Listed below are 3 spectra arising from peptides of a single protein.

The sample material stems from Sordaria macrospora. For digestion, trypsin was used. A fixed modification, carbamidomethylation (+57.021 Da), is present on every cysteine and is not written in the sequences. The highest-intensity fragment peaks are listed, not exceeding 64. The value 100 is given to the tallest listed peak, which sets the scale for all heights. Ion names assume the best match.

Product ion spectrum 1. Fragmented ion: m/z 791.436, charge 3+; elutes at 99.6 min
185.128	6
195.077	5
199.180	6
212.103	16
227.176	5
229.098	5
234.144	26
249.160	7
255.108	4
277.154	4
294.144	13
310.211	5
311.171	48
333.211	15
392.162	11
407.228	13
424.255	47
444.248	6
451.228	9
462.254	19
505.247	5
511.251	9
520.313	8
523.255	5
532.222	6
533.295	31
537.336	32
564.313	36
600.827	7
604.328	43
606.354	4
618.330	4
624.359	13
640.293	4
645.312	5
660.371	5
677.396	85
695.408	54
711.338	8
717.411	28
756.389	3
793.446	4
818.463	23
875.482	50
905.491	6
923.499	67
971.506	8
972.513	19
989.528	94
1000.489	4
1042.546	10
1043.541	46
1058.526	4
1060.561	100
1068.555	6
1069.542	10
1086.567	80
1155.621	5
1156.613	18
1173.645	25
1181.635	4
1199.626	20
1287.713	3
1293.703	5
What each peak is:
234.144: y(2)
333.211: y(3)
462.254: y(4)
533.295: y(5)
604.328: y(6)
717.411: y(7)
818.463: y(8)
875.482: y(9)
989.528: y(10)
1060.561: y(11)
1173.645: y(12)
212.103: b(2)
311.171: b(3)
424.255: b(4)
537.336: b(5)
695.408: b(7)
923.499: b(9)
1086.567: b(10)
444.248: y(4)-H2O
971.506: y(10)-H2O
1042.546: y(11)-H2O
1043.541: y(11)-NH3
1156.613: y(12)-NH3
195.077: b(2)-NH3
294.144: b(3)-NH3
407.228: b(4)-NH3
520.313: b(5)-NH3
606.354: b(6)-H2O
677.396: b(7)-H2O
905.491: b(9)-H2O
1068.555: b(10)-H2O
1069.542: b(10)-NH3
1181.635: b(11)-H2O
185.128: int. IA
199.180: int. II-CO
227.176: int. II
229.098: int. PM
249.160: int. YL-CO
277.154: int. YL
310.211: int. PVI
392.162: int. PMY
505.247: int. PMYL
618.330: int. PMYLI
Interpretation: NPVIISAPMYLIANGTLAAEVSK (99%)

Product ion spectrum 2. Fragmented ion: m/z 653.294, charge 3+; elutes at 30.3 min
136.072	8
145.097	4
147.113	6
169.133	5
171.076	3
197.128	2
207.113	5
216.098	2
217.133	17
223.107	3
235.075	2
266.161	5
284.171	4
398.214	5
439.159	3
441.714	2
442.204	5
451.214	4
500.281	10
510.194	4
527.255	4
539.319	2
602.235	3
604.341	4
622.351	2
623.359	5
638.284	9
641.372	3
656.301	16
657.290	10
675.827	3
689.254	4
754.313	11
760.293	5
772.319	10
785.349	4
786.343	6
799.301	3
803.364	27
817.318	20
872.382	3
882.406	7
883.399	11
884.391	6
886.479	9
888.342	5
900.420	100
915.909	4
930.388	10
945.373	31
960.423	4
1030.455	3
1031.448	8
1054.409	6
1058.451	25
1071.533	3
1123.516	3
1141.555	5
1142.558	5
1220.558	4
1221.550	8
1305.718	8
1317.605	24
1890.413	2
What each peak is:
147.113: y(1)
284.171: y(2)
398.214: y(3)
527.255: y(4)
656.301: y(5)
803.364: y(6)
900.420: y(7)
1141.555: y(10)
216.098: b(3)
817.318: b(8)
888.342: b(9)
945.373: b(10)
1058.451: b(11)
266.161: y(2)-H2O
638.284: y(5)-H2O
785.349: y(6)-H2O
786.343: y(6)-NH3
882.406: y(7)-H2O
883.399: y(7)-NH3
441.714: y(7)-H2O++
442.204: y(7)-NH3++
799.301: b(8)-H2O
1030.455: a(11)
439.159: int. DDHA
510.194: int. EENH
754.313: int. PFEENH
1142.558: y(10) iso1
Interpretation: GASYDDHAAGLPFEENHK (99%)

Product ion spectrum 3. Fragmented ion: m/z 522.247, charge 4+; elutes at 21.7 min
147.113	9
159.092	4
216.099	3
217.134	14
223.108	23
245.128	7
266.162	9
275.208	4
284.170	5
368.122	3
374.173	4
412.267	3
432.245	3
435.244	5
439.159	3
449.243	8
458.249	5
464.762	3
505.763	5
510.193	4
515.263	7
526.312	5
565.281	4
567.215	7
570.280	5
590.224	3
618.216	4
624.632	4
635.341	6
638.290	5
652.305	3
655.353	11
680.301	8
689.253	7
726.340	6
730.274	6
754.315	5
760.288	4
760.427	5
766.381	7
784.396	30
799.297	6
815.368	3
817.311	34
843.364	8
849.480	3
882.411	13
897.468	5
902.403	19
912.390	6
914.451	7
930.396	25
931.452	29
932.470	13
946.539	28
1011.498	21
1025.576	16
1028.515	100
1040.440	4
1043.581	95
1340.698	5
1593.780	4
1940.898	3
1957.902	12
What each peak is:
147.113: y(1)
275.208: y(2)
412.267: y(3)
526.312: y(4)
655.353: y(5)
784.396: y(6)
1028.515: y(8)
635.341: y(11)++
1340.698: y(12)
1957.902: y(17)
216.099: b(3)
817.311: b(8)
766.381: y(6)-H2O
1011.498: y(8)-NH3
505.763: y(8)-H2O++
1940.898: y(17)-NH3
799.297: b(8)-H2O
1040.440: b(11)-H2O
217.134: int. PF-CO
245.128: int. PF
266.162: int. HK
368.122: int. DDH
374.173: int. PFE
439.159: int. DDHA
510.193: int. EENH
754.315: int. PFEENH
Interpretation: GASYDDHAAGLPFEENHKK (99%)

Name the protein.
Nitronate monooxygenase domain-containing protein (SMACR_06122, A0A8S8ZWE9).

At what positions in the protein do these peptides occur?
NPVIISAPMYLIANGTLAAEVSK (30-52), GASYDDHAAGLPFEENHK (309-326), GASYDDHAAGLPFEENHKK (309-327).

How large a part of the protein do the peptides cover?
They account for 42 of the protein's 380 residues (11%).